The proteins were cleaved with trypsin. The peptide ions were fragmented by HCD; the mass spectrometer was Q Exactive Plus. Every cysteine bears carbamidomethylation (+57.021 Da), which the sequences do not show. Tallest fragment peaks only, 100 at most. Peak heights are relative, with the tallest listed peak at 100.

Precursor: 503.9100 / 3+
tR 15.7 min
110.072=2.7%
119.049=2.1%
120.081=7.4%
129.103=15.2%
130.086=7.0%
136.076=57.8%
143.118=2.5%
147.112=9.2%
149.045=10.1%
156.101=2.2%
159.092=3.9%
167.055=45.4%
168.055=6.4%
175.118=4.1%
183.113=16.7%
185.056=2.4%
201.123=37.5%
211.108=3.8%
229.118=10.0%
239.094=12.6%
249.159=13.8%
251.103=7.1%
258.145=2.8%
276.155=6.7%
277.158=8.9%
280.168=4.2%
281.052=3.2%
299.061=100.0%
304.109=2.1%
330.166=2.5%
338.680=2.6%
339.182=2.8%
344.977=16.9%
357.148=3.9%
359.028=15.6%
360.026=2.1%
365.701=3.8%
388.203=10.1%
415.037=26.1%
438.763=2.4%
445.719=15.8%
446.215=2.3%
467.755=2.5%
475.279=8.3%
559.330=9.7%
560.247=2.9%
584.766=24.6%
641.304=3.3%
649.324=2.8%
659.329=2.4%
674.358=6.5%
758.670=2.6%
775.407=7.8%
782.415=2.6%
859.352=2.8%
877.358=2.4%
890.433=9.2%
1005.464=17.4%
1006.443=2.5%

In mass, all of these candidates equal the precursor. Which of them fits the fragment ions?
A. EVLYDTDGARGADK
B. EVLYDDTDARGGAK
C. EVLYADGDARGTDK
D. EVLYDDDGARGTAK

EVLYDDTDARGGAK, choice B. b and y ions with a match: 8 for A, 12 for B, 5 for C and 9 for D.

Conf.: very high
Ion assignments: 129.103 (y1-H2O), 130.086 (y1-NH3), 136.076 (Imm-Y), 147.112 (y1), 201.123 (a2), 211.108 (b2-H2O), 229.118 (b2), 258.145 (y3-NH3), 280.168 (y6++), 388.203 (y8++), 445.719 (y9++), 559.330 (y6), 584.766 (y11++), 641.304 (y12++), 674.358 (y7), 775.407 (y8), 890.433 (y9), 1005.464 (y10)